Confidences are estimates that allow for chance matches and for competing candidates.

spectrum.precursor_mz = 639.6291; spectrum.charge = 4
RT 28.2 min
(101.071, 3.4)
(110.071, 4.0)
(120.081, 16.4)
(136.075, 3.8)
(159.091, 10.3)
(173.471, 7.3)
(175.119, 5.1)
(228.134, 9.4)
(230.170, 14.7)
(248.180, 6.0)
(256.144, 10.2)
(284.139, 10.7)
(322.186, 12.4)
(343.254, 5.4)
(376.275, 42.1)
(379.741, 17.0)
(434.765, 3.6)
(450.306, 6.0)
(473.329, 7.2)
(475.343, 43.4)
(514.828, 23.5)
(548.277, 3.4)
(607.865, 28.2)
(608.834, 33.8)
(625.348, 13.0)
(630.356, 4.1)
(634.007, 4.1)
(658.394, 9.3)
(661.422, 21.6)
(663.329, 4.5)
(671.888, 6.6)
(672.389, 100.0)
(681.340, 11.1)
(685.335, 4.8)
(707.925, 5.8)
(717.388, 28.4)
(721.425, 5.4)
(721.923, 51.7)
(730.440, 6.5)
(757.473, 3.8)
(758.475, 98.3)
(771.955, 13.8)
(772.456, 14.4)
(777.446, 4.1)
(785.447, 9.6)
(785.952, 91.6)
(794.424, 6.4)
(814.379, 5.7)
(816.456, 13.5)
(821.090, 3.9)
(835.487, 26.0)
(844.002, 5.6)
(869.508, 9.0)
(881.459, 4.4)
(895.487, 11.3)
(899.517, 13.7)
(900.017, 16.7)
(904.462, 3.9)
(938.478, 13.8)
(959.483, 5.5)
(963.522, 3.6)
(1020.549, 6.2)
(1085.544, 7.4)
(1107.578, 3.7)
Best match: [+229.1629]-IAQK[+229.1629]EWEVQVQPWVK[+229.1629], confident
Mods: a TMT 6/10/11-plex tag on the N-terminus, a TMT 6/10/11-plex tag on K4 and a TMT 6/10/11-plex tag on K15
Formula: C112[13C]12H194N25[15N]3O29
Calculated mass: 2554.4880 Da
Share of listed intensity explained: 66%
Bond coverage: 12 of 14
Protein match: H/ACA ribonucleoprotein complex subunit 2 (CTHT_0063460, G0SEE5)
Protein's organism: Chaetomium thermophilum
Neutral mass: 2554.487 Da
Explained peaks:
672.389  b7^2
758.475  y4
785.952  b9^2
721.923  b8^2
475.343  y2
376.275  y1
607.865  b6^2
835.487  b10^2
514.828  b5^2
661.422  y3
379.741  y4^2
900.017  b11^2+i
230.170  intact tag
899.517  b11^2
284.139  internal-PW
159.091  imm(W)
256.144  internal-PW-CO
228.134  internal-VQ
869.508  y5-NH3
450.306  b4^2
343.254  b1
777.446  b9-NH3^2
101.071  imm(Q)

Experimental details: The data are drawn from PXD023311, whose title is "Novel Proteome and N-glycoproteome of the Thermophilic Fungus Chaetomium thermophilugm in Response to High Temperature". Source species: Thermochaetoides thermophila. Sample conditions: strain: CGMCC 3.17990; material: mycelium; medium: CCM medium; time: 3 days growth; temperature: 30, 50 and 55 °C mixed in one TMT set; fraction: 16. The peptides result from digestion with trypsin. The instrument in this experiment was Q Exactive Plus; ions were fragmented by HCD.